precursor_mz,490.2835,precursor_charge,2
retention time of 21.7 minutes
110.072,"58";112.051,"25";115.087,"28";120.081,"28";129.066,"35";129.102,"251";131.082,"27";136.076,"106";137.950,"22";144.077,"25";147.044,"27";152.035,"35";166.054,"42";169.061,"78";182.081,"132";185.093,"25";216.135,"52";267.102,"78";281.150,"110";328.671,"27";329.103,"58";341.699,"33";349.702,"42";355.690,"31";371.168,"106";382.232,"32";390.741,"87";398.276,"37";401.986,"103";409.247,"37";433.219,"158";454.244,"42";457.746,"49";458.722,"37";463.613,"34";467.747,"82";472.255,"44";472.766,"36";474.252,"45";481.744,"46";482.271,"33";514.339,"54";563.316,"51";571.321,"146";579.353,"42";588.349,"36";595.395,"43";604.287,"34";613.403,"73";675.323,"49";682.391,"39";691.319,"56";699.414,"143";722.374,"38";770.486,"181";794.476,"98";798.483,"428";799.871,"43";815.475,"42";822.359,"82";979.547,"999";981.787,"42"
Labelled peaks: 182.08 is y(1), 281.15 is y(2), 409.25 is y(3), 579.35 is y(5), 794.48 is y(7), 472.26 is b(5), 571.32 is b(6), 699.41 is b(7), 798.48 is b(8), 169.06 is b(2)-NH3, 454.24 is b(5)-H2O, 682.39 is b(7)-NH3, 341.70 is b(7)-NH3++, 390.74 is b(8)-H2O++, 770.49 is a(8), 398.28 is int AVKV, 136.08 is imm(Y)
Best hit: GQSKAVKVY (99%)
Mods: none
Molecular formula: C44H74N12O13
Precursor mass error: +2.7 ppm
Matched intensity: 35%
Measured neutral mass: 978.552 Da
Order not fixed by the main ion series: G1-Q2, S3-K4

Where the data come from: The specimen is from Homo sapiens. Experimental condition: material: primary tumor tissue (colon); clinical group: colorectal adenocarcinoma; extract: HLA class I peptides (W6/32 immunoprecipitation). Proteolytic digestion was not part of the sample preparation. Instrument for these spectra: Orbitrap Ascend.